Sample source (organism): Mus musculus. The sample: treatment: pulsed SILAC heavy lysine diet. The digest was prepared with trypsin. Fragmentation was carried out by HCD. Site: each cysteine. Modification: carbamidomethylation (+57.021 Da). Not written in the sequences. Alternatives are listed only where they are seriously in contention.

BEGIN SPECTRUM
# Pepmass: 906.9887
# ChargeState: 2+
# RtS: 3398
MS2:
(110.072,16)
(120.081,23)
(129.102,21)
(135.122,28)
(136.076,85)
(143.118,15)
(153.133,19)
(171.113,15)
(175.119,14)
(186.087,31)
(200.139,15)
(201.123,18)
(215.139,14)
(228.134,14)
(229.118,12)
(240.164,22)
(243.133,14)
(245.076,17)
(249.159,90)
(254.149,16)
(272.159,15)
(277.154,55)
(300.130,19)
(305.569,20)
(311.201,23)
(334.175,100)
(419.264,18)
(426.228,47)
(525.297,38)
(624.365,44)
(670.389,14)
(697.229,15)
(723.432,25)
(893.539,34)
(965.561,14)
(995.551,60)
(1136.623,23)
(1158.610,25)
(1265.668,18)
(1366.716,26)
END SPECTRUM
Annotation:
y1 +K(+6)	153.13
y2 +S	240.16
y3 +A	311.20
y4 +D	426.23
y5 +V	525.30
y6 +V	624.37
y7 +V	723.43
y9 +GL	893.54
y11 +DQ	1136.62
y12 +E	1265.67
y13 +T	1366.72
b2 +YL	277.15
b3 +G	334.18
y1-18	135.12
a2	249.16
int. LG-28	143.12
int. LG	171.11
int. QG	186.09
int. LT	215.14
int. ED	245.08
int. GLT-18	254.15
int. GLT	272.16
Y immonium	136.08
First choice: YLGLTEDQGLVVVDASK(+6) (very strong)
Modified residues: a heavy SILAC label on K17
Precursor mass error: +0.9 ppm
Backbone bonds with an ion: 13 of 16
Protein's organism: Mus musculus
Neutral mass: 1811.963 Da